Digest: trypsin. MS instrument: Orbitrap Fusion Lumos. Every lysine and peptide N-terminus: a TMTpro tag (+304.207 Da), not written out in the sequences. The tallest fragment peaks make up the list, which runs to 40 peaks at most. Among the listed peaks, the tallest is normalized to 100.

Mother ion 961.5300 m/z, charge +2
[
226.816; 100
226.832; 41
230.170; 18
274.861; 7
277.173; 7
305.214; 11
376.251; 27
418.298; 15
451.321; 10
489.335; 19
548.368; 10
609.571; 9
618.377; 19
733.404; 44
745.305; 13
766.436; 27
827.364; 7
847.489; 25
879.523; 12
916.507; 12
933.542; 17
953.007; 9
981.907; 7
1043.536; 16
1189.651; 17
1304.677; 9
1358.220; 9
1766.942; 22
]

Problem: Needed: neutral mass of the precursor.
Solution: Using (m/z − 1.00728) × 2, the mass is 1921.045 Da.

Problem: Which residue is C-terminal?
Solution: The residue is lysine (K).

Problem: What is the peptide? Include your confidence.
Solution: AIEN(deam)FYISNNK
Probability: 99%
Other possibilities: none

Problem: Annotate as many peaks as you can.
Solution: 451.321 [y(1)], 766.436 [y(4)], 879.523 [y(5)], 1189.651 [y(7)], 1304.677 [y(8)], 376.251 [b(1)], 489.335 [b(2)], 618.377 [b(3)], 733.404 [b(4)], 1043.536 [b(6)], 953.007 [p-17^2], 305.214 [whole tag]

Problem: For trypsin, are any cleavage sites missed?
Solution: Zero.